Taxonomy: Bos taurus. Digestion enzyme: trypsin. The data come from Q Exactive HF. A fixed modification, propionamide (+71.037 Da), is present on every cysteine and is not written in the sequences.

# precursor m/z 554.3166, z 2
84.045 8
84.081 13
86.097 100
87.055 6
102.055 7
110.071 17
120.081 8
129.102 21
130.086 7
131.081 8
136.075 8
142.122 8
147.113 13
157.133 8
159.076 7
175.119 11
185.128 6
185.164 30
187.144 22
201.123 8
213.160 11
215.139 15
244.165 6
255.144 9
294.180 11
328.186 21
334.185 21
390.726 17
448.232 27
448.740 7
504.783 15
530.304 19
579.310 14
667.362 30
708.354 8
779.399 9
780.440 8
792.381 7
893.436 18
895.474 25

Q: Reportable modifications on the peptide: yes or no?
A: No modifications to list.

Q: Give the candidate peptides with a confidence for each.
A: VLDIHQNLR
Certainty: 99%
Runners-up: none

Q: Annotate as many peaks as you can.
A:
imm Q-17: 84.045
imm L/I: 86.097
imm N: 87.055
imm H: 110.071
y1: 175.119
a2: 185.164
b2: 213.160
b3: 328.186
y5^2: 334.185
y6^2: 390.726
y8^2: 504.783
y4: 530.304
y5: 667.362
y6: 780.440
y7: 895.474

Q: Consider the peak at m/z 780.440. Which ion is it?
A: The peak at m/z 780.440 is y6: the last 6 residues (IHQNLR), charge 1+.

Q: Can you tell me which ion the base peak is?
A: m/z 86.097 is assigned as imm L/I, that is, the immonium ion of leucine or isoleucine.

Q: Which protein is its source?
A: EPM2A interacting protein 1 (EPM2AIP1, A0AAA9T2N9), residues 155 to 163.

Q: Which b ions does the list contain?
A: b2 and b3.